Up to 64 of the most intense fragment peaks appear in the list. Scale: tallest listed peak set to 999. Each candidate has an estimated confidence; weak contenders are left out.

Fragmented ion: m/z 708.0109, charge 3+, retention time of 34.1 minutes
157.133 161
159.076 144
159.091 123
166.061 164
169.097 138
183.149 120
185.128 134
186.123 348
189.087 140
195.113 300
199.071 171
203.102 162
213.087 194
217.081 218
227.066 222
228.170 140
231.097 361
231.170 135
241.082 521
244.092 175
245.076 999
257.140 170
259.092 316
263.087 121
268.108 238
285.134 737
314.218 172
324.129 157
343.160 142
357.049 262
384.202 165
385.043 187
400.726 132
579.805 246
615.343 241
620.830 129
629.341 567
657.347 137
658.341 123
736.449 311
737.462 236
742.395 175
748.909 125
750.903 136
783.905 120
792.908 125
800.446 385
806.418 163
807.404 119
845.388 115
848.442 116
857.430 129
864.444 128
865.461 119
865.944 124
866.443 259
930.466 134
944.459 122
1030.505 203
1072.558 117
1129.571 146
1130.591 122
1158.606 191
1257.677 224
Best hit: KGKWERPFEVKDTEEED
Probability: 99%
Chemical formula: C93H140N24O33
Calculated monoisotopic mass: 2121.0015 Da
Taxon: Homo sapiens
Fragment ions: y2 at 263.09, b2 at 186.12, b3 at 314.22, b5 at 629.34, b9 at 1158.61, b9(2+) at 579.81, b10 at 1257.68, b12(2+) at 750.90, b14(2+) at 865.94, b15(2+) at 930.47, y2-H2O at 245.08, b2-NH3 at 169.10, b7-NH3 at 865.46, b10-NH3(2+) at 620.83, b13-NH3(2+) at 792.91, b14-NH3(2+) at 857.43, imm(W) at 159.09

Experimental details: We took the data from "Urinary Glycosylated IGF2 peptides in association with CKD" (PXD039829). Sample: Homo sapiens. The sample: material: urine; method: CE-MS/MS, Orbitrap Velos, positive mode, HCD. The peptides were measured without protease digestion.